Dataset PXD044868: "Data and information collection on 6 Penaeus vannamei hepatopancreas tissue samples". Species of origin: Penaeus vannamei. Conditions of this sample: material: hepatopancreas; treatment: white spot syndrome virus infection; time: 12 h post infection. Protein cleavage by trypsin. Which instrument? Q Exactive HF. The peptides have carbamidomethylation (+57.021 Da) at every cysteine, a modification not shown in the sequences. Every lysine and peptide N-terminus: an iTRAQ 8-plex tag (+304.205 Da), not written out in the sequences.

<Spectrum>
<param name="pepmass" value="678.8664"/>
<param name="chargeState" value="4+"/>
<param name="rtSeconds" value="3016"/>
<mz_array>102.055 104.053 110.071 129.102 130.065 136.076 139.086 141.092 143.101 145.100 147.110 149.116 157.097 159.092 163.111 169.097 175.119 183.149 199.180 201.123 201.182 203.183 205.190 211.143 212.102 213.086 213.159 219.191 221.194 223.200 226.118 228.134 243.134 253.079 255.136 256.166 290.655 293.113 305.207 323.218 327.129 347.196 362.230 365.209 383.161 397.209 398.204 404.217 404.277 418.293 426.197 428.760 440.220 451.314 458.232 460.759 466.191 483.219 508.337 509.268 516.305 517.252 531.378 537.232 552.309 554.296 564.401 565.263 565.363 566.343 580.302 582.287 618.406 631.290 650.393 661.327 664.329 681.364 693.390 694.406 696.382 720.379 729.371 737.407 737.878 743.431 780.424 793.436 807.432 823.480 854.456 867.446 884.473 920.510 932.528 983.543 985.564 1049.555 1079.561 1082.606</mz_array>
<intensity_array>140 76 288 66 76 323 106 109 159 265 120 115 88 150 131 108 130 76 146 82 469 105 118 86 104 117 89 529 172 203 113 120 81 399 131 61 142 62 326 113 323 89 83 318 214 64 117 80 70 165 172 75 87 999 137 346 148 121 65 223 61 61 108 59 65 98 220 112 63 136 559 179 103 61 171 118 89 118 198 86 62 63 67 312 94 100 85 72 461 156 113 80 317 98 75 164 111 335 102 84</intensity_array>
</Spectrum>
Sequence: GM(ox)ALNLEPDNVGVVVFGNDK (confidence 99%)
PTMs: oxidation on M2
Calculated monoisotopic mass: 2711.4414 Da
Backbone bonds with an ion: 13 of 19
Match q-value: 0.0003
Observed mass: 2711.436 Da
Residues the ladder does not order: P8-V13, G17-N18
Labelled peaks: 451.31 [y1] | 566.34 [y2] | 737.41 [y4] | 884.47 [y5] | 983.54 [y6] | 1082.61 [y7] | 362.23 [b1] | 509.27 [b2] | 580.30 [b3] | 693.39 [b4] | 807.43 [b5] | 920.51 [b6] | 1049.56 [b7] | 720.38 [y4-NH3] | 867.45 [y5-NH3] | 516.31 [b3-CH4SO] | 743.43 [b5-CH4SO] | 985.56 [b7-CH4SO] | 552.31 [a3] | 256.17 [internal VGV] | 327.13 [internal PDN] | 426.20 [internal PDNV] | 483.22 [internal PDNVG] | 582.29 [internal PDNVGV] | 102.06 [Imm-E] | 104.05 [Imm-M]